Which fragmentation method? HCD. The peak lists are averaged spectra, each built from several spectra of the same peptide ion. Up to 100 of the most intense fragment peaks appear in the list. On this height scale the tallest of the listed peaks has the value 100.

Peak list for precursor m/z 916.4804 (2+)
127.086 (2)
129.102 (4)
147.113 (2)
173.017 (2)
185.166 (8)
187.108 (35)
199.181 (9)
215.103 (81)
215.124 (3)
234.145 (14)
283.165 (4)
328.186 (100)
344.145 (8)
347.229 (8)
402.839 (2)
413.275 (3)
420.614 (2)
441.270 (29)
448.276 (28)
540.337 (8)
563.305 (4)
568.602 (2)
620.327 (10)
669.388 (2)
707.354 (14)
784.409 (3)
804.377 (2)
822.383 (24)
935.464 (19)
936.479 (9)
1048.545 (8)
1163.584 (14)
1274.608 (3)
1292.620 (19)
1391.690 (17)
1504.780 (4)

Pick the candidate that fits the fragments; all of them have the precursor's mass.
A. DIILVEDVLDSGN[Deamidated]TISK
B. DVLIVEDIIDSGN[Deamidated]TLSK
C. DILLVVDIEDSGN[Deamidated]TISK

B; DVLIVEDIIDSGN[Deamidated]TLSK. A count of matched b and y ions gives 9 for A, 20 for B and 8 for C.

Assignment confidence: firm
Peak labels: 328.186 b3+, 215.103 b2+, 187.108 a2+, 441.270 b4+, 448.276 y4+, 822.383 y8+, 1292.620 y12+, 935.464 y9+, 1391.690 y13+, 707.354 y7+, 234.145 y2+, 1163.584 y11+, 620.327 y6+, 936.479 y9+ 13C, 347.229 y3+, 1048.545 y10+, 540.337 b5+, 344.145 int(VED), 563.305 y5+, 129.102 y1-H2O+, 1504.780 y14+, 784.409 b7+, 413.275 a4+, 1274.608 y12-H2O+, 669.388 b6+, 804.377 y8-H2O+, 147.113 y1+